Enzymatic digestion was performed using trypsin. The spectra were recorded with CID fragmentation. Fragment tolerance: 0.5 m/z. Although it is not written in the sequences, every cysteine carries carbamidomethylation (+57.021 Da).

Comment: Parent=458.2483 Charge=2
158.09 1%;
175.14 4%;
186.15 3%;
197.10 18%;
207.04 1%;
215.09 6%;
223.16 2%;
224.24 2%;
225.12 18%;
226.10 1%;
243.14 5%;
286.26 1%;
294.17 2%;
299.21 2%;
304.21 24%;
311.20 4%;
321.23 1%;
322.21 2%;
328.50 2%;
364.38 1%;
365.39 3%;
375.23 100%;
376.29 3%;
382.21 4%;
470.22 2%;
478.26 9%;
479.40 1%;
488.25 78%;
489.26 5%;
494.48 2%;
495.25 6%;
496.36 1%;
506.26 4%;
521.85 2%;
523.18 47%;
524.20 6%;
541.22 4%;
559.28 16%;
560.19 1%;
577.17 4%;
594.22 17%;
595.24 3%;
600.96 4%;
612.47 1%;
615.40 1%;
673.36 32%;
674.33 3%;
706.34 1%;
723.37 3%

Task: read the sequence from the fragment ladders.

Precursor neutral mass is 914.482 Da (m/z 458.2483, charge state 2+).

Take water plus a proton (19.018) as the start and read the y series from the C-terminus:
y1 175.14: +156.12 = R
y2 304.21: +129.07 = E
y3 375.23: +71.02 = A
y4 488.25: +113.02 = L/I
y5 559.28: +71.03 = A
y6 673.36: +114.08 = N
Step from the last y ion to MH+: 242.13 = a gap that could be E + L/I, or K/Q + N

Together the steps give (242.13 Da)NALAER, with each open stretch written as its mass. I and L are not distinguished.

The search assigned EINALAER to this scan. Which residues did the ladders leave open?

242.13: EI, 242.127 by calculation
Calculated mass 914.482 Da; observed 914.482 Da.

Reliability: near certain
Annotated peaks: y1 = 175.14, a2 = 215.09, b2-H2O = 225.12, b2 = 243.14, y2 = 304.21, y3 = 375.23, y3 isotope = 376.29, y4 = 488.25, y4 isotope = 489.26, y5 = 559.28, y5 isotope = 560.19, b6-H2O = 594.22, y6 = 673.36, y6 isotope = 674.33, b7-H2O = 723.37